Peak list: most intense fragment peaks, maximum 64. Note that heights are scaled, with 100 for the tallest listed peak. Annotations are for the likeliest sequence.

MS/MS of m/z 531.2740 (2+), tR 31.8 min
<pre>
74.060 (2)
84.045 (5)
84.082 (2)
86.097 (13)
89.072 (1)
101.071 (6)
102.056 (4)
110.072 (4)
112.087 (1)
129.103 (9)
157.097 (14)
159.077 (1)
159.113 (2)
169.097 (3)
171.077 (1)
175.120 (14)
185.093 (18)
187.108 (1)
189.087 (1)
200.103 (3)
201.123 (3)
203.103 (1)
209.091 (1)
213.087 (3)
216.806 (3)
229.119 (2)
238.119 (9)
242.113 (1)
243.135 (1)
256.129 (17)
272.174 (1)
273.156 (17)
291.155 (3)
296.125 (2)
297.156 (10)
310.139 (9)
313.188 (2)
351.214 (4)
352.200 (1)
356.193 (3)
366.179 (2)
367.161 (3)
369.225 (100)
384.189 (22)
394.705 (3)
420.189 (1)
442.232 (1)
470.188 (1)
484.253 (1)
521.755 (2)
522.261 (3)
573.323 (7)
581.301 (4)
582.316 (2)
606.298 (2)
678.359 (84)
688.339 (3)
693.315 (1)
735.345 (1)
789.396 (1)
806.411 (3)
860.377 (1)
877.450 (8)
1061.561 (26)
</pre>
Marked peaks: 175.120 is y1 +R, 272.174 is y2 +P, 369.225 is y3 +P, 484.253 is y4 +D, 581.301 is y5 +P, 291.155 is y5++, 678.359 is y6 +P, 806.411 is y7 +Q, 877.450 is y8 +A, 185.093 is b2 +SP, 256.129 is b3 +A, 384.189 is b4 +Q, 693.315 is b7 +PPD, 351.214 is y3-H2O, 352.200 is y3-NH3, 789.396 is y7-NH3, 394.705 is y7-H2O++, 238.119 is b3-H2O, 366.179 is b4-H2O, 367.161 is b4-NH3, 157.097 is a2, 356.193 is a4, 522.261 is prec-H2O++, 169.097 is PA internal, 200.103 is AQ internal, 213.087 is PD internal, 297.156 is PAQ internal, 310.139 is PPD internal, 84.045 is imm(Q-NH3), 101.071 is imm(Q), 112.087 is imm(R-NH3)
Likeliest peptide: SPAQPPDPPR (confidence 99%)
PTMs: none | Calculated monoisotopic mass: 1060.5302 Da | Matched intensity: 74% | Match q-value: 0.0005 | Taxon: Homo sapiens | Observed mass: 1060.533 Da | Order not fixed by the main ion series: S1-P2

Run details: This sample is of Homo sapiens origin. Sample conditions: extract: MHC class I immunoprecipitated peptides. Which protease was used? None; the peptides were measured undigested. The mass spectrometer used for acquisition was orbitrap.